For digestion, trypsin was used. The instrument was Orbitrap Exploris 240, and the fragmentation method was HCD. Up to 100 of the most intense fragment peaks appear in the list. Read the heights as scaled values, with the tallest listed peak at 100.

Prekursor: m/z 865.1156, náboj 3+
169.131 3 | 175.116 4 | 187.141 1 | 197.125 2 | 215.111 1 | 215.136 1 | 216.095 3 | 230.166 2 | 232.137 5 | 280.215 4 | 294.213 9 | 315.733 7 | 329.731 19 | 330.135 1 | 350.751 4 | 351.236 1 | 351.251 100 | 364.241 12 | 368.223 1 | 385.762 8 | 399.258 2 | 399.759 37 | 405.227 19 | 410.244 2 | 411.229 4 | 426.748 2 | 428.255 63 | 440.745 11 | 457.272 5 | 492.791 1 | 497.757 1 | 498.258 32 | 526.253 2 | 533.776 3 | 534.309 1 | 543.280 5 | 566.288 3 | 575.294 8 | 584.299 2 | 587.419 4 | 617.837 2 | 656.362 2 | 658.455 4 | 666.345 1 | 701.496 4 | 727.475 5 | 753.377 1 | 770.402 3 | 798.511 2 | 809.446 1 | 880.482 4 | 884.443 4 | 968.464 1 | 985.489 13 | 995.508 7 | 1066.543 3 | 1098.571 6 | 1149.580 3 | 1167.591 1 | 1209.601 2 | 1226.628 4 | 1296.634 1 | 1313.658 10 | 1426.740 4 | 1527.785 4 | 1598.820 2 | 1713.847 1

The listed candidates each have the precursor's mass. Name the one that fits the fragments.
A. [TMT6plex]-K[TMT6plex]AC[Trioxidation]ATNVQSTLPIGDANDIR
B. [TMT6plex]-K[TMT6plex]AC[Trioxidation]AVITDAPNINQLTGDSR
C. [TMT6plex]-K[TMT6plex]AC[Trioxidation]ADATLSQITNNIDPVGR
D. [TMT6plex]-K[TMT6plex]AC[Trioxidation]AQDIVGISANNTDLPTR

Final answer: C, [TMT6plex]-K[TMT6plex]AC[Trioxidation]ADATLSQITNNIDPVGR.

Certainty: fairly confident, 90%
Peak labels: 428.26 y4; 498.26 b5²⁺; 329.73 b2²⁺; 405.23 b3²⁺; 985.49 y9; 440.75 b4²⁺; 1313.66 y12; 294.21 b1²⁺; 575.29 b7-H2O²⁺; 995.51 b5; 1098.57 y10; 232.14 y2; 543.28 y5; 587.42 b1; 175.12 y1; 884.44 y8; 658.46 b2; 1426.74 y13; 1226.63 y11; 411.23 y4-NH3; 1527.79 y14; 880.48 b4; 216.10 internal SQ; 1066.54 b6; 770.40 y7; 533.78 b6²⁺; 169.13 internal PV-CO; 1149.58 b7-H2O; 410.24 y4-H2O; 1598.82 y15; 230.17 tag ion; 197.13 internal PV; 656.36 y6; 1209.60 y11-NH3; 526.25 y5-NH3; 584.30 b7²⁺; 1296.63 y12-NH3; 1713.85 y16; 1167.59 b7; 809.45 b3; 330.14 internal TNN; 215.14 internal TL; 753.38 y7-NH3; 968.46 y9-NH3; 215.11 y2-NH3; 187.14 internal TL-CO